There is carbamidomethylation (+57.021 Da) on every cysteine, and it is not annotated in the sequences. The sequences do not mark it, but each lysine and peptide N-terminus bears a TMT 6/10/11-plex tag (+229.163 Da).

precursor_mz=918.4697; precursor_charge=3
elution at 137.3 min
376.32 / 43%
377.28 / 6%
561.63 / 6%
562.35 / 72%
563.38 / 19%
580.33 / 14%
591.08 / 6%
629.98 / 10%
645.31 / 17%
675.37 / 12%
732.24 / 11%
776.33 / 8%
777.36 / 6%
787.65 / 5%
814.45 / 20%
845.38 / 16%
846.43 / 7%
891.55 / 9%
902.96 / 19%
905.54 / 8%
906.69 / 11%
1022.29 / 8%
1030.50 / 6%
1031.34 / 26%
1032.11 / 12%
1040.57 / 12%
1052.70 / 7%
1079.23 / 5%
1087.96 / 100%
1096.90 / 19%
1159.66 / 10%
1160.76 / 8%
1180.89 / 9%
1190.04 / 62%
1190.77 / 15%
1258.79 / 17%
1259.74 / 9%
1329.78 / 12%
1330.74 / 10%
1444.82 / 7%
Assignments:
ion	m/z
y1	376.32
y1 13C	377.28
y2	562.35
y2 13C	563.38
b9++	580.33
y7++	591.08
b10++	629.98
b4	645.31
y3	675.37
b5	732.24
y4	776.33
b13++	787.65
b6	845.38
b6 13C	846.43
y5	905.54
b8	1030.50
y6	1052.70
b18-H2O++	1087.96
b18++	1096.90
b9	1159.66
b9 13C	1160.76
y7 or b19-H2O++	1180.89
b19++	1190.04
b10	1258.79
b10 13C	1259.74
b11	1329.78
b11 13C	1330.74
b12	1444.82
Match: ACLASLGQEVADEQM(+15.99)ETLWK
Conf.: almost certain
Chemical formula: C113[13C]8H195N27[15N]2O39S2; Theoretical neutral mass: 2752.3817 Da; Error: +2.0 ppm; Share of listed intensity explained: 78%; Backbone bonds with an ion: 15 of 19; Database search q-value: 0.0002

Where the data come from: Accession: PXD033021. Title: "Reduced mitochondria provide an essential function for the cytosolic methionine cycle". This one is from Paratrimastix pyriformis. Experimental condition: material: cells; tmt channels: differential centrifugation subcellular fractions (LOPIT). The digest was prepared with trypsin. The instrument in this experiment was Orbitrap Fusion; ions were fragmented by CID. The fragment scans are low resolution (about ±0.5 m/z).